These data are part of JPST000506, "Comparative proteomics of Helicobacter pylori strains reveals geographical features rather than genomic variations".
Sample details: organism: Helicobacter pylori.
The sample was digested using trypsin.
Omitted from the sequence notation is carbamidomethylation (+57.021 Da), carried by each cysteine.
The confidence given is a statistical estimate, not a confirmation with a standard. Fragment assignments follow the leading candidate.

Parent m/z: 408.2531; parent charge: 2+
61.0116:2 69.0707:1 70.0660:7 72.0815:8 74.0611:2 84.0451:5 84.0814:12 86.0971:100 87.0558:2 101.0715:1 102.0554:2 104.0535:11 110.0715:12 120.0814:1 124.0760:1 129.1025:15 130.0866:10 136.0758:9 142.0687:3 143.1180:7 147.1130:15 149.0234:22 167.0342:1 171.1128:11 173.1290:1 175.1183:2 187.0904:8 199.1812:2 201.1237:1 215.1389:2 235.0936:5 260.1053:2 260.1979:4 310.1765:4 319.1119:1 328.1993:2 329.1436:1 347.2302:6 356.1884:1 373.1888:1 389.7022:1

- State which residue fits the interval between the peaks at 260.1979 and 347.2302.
  Observed 87.0323, residue mass 87.0320, matched to serine (S).

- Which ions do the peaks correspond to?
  {"147.1130": "y1+", "260.1979": "y2+", "347.2302": "y3+", "171.1128": "b2+", "356.1884": "b4+", "129.1025": "y1-H2O+", "130.0866": "y1-NH3+", "143.1180": "a2+", "328.1993": "a4+", "173.1290": "internal IS-CO", "201.1237": "internal IS", "84.0814": "immonium K-NH3", "86.0971": "immonium L/I", "87.0558": "immonium N"}

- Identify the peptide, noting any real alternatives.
  LGANISLK (95%)